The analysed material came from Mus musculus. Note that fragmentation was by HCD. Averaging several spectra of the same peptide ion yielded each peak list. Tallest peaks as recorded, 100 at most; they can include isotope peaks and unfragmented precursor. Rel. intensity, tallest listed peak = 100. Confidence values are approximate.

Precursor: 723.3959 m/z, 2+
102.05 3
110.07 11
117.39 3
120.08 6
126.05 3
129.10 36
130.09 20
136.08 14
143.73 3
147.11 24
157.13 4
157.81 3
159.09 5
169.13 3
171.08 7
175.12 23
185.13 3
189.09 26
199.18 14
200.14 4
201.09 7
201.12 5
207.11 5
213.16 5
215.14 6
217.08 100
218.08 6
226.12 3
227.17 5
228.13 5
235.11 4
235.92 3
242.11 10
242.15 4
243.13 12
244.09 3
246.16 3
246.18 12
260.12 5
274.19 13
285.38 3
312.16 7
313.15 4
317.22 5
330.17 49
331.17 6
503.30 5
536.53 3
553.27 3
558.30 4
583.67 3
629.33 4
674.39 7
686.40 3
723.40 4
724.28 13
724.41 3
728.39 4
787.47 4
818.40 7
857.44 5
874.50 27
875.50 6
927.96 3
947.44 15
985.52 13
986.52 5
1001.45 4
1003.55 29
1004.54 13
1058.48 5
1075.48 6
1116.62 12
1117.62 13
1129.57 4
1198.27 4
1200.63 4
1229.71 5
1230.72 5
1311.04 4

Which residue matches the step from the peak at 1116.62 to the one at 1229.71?
The peaks are 113.09 apart, matching leucine or isoleucine (L/I) with residue mass 113.08.

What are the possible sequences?
SELLESLNKDAVK, probability 99%

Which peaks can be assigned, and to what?
217.08  b2
330.17  b3
129.10  y1-H2O
1003.55  y9
874.50  y8
189.09  a2
147.11  y1
130.09  y1-NH3
199.18  int(LL-CO)
1004.54  y9 13C
985.52  y9-H2O
1117.62  y10 13C
243.13  int(EL)
246.18  y2
1116.62  y10
312.16  b3-H2O
674.39  y6
875.50  y8 13C
331.17  b3 13C
215.14  int(EL-CO)
218.08  b2 13C
317.22  y3
1230.72  y11 13C
986.52  y9-H2O 13C
201.12  int(SL)
227.17  int(LL)
228.13  int(LN)
1229.71  y11
787.47  y7
723.40  precursor++
200.14  int(LN-CO)
1129.57  b10
102.05  imm. E